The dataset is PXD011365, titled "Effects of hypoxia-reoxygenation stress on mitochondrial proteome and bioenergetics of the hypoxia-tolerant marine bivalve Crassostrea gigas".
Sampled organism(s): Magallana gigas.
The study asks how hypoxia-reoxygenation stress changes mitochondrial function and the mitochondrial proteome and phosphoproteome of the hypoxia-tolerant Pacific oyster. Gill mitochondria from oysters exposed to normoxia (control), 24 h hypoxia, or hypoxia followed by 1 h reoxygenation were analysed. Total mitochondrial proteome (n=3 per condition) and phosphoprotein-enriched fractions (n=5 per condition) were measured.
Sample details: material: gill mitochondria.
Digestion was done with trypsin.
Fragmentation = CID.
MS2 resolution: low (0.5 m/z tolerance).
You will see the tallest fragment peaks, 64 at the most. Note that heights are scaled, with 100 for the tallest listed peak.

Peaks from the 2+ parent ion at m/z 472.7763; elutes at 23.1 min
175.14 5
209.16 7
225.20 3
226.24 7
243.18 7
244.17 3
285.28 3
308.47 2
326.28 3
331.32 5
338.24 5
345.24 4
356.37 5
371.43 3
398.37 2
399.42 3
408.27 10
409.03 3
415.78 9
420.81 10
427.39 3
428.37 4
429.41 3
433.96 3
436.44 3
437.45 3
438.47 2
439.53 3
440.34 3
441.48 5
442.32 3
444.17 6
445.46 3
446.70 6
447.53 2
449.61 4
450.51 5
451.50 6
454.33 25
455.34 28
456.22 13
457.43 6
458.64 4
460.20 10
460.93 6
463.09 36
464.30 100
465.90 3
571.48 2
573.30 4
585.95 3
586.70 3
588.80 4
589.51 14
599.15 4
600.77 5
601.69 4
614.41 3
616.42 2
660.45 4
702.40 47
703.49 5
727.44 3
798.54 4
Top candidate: NKLEELAK
Confidence: very strong, 99%
Calculated mass: 943.5338 Da; Matched intensity: 25%; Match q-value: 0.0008; Precursor neutral mass: 943.538 Da
Fragment matches: b2-H2O at 225.20 | b2-NH3 at 226.24 | b2 at 243.18 | y3 at 331.32 | b3-H2O at 338.24 | b3 at 356.37 | y7++ at 415.78 | y4 at 460.20 | y5 at 589.51 | b5 at 614.41 | y6 at 702.40 | y6 M+1 at 703.49 | b6 at 727.44 | b7 at 798.54